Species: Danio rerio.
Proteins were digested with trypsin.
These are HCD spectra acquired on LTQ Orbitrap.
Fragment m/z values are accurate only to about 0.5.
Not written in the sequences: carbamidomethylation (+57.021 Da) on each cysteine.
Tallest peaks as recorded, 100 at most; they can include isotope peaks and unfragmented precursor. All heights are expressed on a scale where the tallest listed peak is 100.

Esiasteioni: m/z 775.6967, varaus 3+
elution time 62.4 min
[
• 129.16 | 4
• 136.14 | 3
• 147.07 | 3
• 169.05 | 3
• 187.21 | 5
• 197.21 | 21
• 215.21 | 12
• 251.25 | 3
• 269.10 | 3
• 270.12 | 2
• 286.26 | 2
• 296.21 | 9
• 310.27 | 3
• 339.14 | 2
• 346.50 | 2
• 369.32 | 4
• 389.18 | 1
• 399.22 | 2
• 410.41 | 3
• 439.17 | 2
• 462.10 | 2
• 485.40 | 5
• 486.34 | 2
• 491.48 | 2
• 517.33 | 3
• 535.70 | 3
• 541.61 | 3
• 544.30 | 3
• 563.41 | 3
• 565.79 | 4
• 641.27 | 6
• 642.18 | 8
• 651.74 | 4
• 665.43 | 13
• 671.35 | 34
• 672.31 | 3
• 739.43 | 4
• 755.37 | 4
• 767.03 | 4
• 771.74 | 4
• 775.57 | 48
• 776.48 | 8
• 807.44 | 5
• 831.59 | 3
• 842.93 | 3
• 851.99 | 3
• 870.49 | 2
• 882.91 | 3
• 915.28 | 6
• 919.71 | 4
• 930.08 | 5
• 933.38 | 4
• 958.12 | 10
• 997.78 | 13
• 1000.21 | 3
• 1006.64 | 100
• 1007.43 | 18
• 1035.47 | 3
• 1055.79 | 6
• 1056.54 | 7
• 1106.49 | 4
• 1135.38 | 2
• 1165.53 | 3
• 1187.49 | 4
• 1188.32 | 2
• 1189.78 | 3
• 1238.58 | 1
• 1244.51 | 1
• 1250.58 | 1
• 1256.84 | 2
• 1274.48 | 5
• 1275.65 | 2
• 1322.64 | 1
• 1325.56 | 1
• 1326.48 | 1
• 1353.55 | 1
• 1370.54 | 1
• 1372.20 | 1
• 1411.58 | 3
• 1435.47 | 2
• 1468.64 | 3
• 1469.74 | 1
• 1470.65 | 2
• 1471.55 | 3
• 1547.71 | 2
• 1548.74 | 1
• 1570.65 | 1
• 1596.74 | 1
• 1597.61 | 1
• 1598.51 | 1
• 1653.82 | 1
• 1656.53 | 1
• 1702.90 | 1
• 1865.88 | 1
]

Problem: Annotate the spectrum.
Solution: 147.07 -> y1 +K, 310.27 -> y2 +Y, 642.18 -> y5 +TCA, 755.37 -> y6 +I, 915.28 -> y7 +C, 565.79 -> y9^2 +SQ, 1187.49 -> y10 +G, 1274.48 -> y11 +S, 1411.58 -> y12 +H, 1468.64 -> y13 +G, 958.12 -> y17^2, 1006.64 -> y18^2 +P, 671.35 -> y18^3, 1106.49 -> y20^2 +TV, 215.21 -> b2 +IT, 1570.65 -> b15, 665.43 -> y18-H2O^3, 197.21 -> b2-H2O, 296.21 -> b3-H2O, 517.33 -> b10-H2O^2, 187.21 -> a2, 286.26 -> a3, 997.78 -> y18-H2O^2 or y18-NH3^2, 136.14 -> Imm-Y, 1188.32 -> y10 M+1, 1275.65 -> y11 M+1, 1469.74 -> y13 M+1

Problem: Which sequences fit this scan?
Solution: ITVPGNFQGHSGSQCITCAYK (confidence 99%)

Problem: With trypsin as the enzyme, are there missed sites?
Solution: No missed cleavages.

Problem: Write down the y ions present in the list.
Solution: y1, y2, y5, y6, y7, y9, y10, y11, y12, y13, y17, y18 and y20.

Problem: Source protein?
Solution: FACT complex subunit SSRP1 (ssrp1a, F1QEB4), residues 327 to 347.